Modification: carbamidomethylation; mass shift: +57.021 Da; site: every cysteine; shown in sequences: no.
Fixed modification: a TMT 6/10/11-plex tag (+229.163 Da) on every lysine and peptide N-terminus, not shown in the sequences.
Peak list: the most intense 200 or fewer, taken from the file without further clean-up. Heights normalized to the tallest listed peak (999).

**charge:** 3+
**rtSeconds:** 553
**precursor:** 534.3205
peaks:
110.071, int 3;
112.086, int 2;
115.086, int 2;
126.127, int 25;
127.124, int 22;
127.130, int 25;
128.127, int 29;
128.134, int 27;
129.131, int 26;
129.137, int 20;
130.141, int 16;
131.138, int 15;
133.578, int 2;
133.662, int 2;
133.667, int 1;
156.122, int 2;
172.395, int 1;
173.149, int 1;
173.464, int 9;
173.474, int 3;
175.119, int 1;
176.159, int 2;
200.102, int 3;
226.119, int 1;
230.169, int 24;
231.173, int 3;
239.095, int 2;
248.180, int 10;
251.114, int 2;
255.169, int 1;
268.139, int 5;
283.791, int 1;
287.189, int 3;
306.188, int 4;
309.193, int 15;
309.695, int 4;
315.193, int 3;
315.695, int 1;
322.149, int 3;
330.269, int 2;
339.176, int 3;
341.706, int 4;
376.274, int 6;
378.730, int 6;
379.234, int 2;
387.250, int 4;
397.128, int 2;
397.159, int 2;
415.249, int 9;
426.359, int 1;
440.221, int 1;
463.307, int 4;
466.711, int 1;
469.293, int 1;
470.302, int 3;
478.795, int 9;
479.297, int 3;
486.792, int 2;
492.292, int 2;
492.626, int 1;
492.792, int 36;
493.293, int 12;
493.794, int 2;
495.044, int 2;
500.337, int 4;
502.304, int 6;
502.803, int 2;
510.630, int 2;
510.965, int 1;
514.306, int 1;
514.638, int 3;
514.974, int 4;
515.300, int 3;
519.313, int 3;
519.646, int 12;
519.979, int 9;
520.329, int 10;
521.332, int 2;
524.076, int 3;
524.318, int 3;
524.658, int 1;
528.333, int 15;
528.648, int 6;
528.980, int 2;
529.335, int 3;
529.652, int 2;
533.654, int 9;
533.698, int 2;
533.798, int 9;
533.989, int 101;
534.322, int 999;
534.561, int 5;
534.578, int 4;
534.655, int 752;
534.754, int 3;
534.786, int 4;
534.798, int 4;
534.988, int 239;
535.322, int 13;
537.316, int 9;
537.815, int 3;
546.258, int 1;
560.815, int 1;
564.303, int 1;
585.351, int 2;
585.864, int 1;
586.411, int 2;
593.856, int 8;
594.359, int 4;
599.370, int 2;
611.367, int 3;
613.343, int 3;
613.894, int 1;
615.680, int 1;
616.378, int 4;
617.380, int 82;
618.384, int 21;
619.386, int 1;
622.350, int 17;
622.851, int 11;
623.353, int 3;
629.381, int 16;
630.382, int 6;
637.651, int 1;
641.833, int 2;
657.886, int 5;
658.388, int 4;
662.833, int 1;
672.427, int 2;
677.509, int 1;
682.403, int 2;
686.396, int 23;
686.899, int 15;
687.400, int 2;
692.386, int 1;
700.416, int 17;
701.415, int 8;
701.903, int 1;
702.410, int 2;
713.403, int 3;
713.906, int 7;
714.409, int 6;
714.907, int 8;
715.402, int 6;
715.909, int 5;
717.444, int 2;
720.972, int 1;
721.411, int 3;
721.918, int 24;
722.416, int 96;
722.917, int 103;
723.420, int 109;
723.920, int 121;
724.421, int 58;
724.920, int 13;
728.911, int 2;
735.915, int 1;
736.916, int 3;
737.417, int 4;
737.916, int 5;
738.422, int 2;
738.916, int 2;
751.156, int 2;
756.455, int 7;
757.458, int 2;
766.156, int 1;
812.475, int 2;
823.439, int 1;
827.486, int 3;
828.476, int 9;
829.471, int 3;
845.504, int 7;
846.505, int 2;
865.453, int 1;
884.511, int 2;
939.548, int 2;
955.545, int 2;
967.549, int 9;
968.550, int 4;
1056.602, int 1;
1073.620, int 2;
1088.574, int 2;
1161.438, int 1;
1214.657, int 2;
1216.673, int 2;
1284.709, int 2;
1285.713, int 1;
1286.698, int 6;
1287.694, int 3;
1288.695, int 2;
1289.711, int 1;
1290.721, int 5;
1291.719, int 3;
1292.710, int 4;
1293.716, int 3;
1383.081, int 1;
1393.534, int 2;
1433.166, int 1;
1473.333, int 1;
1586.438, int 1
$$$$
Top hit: GQITAQRPGSK [0.99]
Calculated mass: 1599.9462 Da | Mass error: -4.1 ppm | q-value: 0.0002 | Protein: FAD dependent oxidoreductase domain-containing protein (CTHT_0044540, G0S948) | Protein positions: 309-319 | Precursor neutral mass: 1599.940 Da
Peak annotations: 376.274 -> y1, 463.307 -> y2, 520.329 -> y3, 617.380 -> y4, 309.193 -> y4 2+, 486.792 -> y7 2+, 1073.620 -> y8, 537.316 -> y8 2+, 593.856 -> y9 2+, 657.886 -> y10 2+, 287.189 -> b1, 415.249 -> b2, 528.333 -> b3, 629.381 -> b4, 700.416 -> b5, 828.476 -> b6, 492.792 -> b7 2+, 613.343 -> b10 2+, 599.370 -> y4-H2O, 756.455 -> y5-NH3, 378.730 -> y5-NH3 2+, 884.511 -> y6-NH3, 955.545 -> y7-NH3, 1056.602 -> y8-NH3, 611.367 -> b4-H2O, 682.403 -> b5-H2O, 967.549 -> b7-NH3, 500.337 -> a3, 672.427 -> a5, 528.648 -> p-NH3 3+, 534.322 -> p 3+, 112.086 -> immonium R-NH3, 230.169 -> tag ion, 126.127 -> reporter ion, 127.124 -> reporter ion, 127.130 -> reporter ion, 128.127 -> reporter ion, 128.134 -> reporter ion, 129.131 -> reporter ion, 129.137 -> reporter ion, 130.141 -> reporter ion, 131.138 -> reporter ion, 231.173 -> tag ion iso1, 309.695 -> y4 2+ iso1, 379.234 -> y5-NH3 2+ iso1, 493.293 -> b7 2+ iso1, 493.794 -> b7 2+ iso2, 521.332 -> y3 iso1, 528.980 -> p-NH3 3+ iso1, 529.335 -> b3 iso1, 534.655 -> p 3+ iso1, 537.815 -> y8 2+ iso1, 594.359 -> y9 2+ iso1, 618.384 -> y4 iso1, 619.386 -> y4 iso2, 630.382 -> b4 iso1, 658.388 -> y10 2+ iso1, 701.415 -> b5 iso1, 757.458 -> y5-NH3 iso1, 968.550 -> b7-NH3 iso1

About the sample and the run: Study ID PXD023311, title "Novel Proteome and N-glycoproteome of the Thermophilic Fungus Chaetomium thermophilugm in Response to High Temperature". Organism of origin: Thermochaetoides thermophila. The sample: strain: CGMCC 3.17990; material: mycelium; medium: CCM medium; time: 3 days growth; temperature: 30, 50 and 55 °C mixed in one TMT set; fraction: 9. For digestion, trypsin was used. Setup: Q Exactive Plus, HCD.